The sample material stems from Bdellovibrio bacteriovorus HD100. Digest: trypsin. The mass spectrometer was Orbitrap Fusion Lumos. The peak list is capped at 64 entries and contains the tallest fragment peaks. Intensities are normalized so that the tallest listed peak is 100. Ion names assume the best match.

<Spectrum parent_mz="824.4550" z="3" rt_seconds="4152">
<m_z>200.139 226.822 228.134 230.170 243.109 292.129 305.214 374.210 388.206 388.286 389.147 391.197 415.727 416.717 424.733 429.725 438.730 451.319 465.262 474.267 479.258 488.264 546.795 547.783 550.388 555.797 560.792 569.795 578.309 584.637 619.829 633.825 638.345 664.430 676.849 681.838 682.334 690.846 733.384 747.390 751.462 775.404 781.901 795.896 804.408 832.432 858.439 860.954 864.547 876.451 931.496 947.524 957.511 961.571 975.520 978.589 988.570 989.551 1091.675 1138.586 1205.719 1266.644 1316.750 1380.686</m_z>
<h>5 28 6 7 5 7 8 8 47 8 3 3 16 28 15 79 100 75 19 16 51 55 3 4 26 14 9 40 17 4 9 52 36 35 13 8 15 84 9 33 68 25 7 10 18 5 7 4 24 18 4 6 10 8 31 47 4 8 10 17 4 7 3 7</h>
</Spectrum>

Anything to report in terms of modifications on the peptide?
Yes, list a TMTpro tag on the N-terminus and a TMTpro tag on K16.

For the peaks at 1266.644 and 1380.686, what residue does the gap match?
The gap comes to 114.042. The residue that fits is asparagine (N), residue mass 114.043.

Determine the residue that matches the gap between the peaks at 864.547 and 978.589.
The step is 114.042; asparagine (N) has residue mass 114.043 and matches it.

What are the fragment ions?
200.139 [int. NI-CO], 228.134 [int. NI], 243.109 [int. QN], 292.129 [int. YQ], 305.214 [cleaved tag], 388.206 [b4++], 391.197 [int. VYQ], 429.725 [b5-H2O++], 438.730 [b5++], 451.319 [y1], 479.258 [b6-H2O++], 488.264 [b6++], 550.388 [y2], 560.792 [b7-H2O++], 569.795 [b7++], 633.825 [b8++], 638.345 [b3], 664.430 [y3], 681.838 [b9-H2O++], 682.334 [b9-NH3++], 690.846 [b9++], 747.390 [b10++], 751.462 [y4], 775.404 [b4], 795.896 [b11-NH3++], 804.408 [b11++], 858.439 [b5-H2O], 860.954 [b12++], 864.547 [y5], 876.451 [b5], 947.524 [a6], 957.511 [b6-H2O], 961.571 [y6-NH3], 975.520 [b6], 978.589 [y6], 1091.675 [y7], 1138.586 [b7], 1205.719 [y8], 1266.644 [b8], 1316.750 [y9-NH3], 1380.686 [b9]

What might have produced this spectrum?
(+304.21)-FGEHTVYQNINLSNVK(+304.21)
Estimated confidence: 0.99

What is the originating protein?
Methyltransferase (Bd1029, Q6MP37), residues 24 to 39.

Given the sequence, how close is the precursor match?
Error -1.4 ppm vs. calculated m/z 824.4561.